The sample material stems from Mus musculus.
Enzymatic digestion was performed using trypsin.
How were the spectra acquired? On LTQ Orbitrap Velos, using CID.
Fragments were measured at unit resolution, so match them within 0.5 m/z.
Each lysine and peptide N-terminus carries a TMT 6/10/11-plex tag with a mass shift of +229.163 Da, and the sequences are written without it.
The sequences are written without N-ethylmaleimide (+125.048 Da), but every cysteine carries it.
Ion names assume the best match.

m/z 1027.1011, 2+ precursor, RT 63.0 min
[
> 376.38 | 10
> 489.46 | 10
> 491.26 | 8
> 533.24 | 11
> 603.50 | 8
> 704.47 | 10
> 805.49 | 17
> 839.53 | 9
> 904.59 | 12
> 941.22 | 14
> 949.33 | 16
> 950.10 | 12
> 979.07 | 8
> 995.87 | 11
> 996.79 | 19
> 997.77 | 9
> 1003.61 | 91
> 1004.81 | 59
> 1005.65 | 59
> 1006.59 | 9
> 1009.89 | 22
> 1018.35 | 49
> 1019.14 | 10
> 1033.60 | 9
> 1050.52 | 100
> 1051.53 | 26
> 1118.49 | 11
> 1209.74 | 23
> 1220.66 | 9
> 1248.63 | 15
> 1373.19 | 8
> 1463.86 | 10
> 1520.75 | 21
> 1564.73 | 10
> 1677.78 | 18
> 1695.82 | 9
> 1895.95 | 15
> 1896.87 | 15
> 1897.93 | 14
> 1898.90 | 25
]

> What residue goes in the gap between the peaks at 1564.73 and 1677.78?
Difference 113.05, in line with leucine or isoleucine (L/I) (residue mass 113.08).

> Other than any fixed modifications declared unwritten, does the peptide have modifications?
No.

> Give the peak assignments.
376.38 y1 +K
489.46 y2 +L
603.50 y3 +N
704.47 y4 +T
805.49 y5 +T
904.59 y6 +V
1003.61 y7 +V
1118.49 y8 +D
1463.86 y11 +PFT
1520.75 y12 +G
533.24 b2 +FR
1050.52 b7
1248.63 b9 +VV
1564.73 b12 +TTN
1677.78 b13 +L
1033.60 b7-NH3
1220.66 a9
1018.35 precursor-H2O++
1004.81 y7 13C
1051.53 b7 13C

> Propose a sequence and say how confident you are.
#1 FRGPFTDVVTTNLK: 0.99

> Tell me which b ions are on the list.
b2, b7, b9, b12 and b13.